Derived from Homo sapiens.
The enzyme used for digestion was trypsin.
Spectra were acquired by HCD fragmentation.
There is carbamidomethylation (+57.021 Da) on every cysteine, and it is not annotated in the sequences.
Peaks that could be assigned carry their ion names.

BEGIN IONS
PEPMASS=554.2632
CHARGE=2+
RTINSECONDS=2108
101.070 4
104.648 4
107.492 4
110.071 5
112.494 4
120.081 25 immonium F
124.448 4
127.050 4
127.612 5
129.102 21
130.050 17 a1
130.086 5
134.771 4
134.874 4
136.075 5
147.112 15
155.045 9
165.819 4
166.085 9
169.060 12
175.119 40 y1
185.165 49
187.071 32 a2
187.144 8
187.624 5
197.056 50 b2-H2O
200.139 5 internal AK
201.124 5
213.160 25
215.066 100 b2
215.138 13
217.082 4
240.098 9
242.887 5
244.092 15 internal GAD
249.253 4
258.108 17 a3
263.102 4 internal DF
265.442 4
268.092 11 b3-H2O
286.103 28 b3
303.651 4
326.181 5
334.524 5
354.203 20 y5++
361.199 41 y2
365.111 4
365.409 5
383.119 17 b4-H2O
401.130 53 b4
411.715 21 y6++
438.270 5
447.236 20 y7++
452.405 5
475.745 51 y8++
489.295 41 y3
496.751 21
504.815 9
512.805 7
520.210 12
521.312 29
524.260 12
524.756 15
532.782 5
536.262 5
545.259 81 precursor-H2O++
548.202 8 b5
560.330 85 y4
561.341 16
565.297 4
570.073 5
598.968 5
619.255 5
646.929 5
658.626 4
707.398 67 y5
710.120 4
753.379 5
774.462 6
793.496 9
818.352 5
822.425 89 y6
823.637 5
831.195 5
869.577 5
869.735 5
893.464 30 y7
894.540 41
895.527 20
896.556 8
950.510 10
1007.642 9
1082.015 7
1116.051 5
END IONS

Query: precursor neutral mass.
In daltons, 1106.512, from (m/z − 1.00728) × 2.

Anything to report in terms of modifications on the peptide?
Yep: acetylation on the N-terminus.

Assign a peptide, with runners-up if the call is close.
[Acetyl]-DGADFAKWR
Certainty: 0.99

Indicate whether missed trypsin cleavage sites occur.
1, C-terminal to K7.

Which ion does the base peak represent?
mz=215.066; ion=b2; description=the first 2 residues (DG), charge 1+